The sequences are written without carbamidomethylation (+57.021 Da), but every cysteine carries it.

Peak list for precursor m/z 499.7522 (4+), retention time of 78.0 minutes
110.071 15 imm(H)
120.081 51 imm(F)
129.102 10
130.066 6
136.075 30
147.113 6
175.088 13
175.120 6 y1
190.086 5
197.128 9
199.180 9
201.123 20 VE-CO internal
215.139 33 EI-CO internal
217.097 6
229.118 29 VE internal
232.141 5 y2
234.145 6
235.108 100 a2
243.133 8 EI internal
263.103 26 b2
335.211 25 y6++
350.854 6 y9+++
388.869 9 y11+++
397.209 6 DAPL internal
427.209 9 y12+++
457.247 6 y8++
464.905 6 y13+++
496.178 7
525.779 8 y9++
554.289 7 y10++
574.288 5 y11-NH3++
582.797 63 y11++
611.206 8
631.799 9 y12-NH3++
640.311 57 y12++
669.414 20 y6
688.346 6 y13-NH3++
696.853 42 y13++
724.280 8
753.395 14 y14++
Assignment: DFVEILDGGHEDAPLRGR - 99%
Chemical formula: C86H134N26O29; Explained intensity: 83%; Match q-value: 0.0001; Stretches of unproven order: D1-F2, V3-E4, E11-D12, A13-R16

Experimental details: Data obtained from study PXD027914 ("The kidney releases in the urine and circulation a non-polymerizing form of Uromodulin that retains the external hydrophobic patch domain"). Species: Homo sapiens. Sample details: material: urine; method: Orbitrap Exploris 480, FAIMS 3 compensation voltages, 180 min gradient. Protein cleavage by trypsin. Fragmentation method: HCD.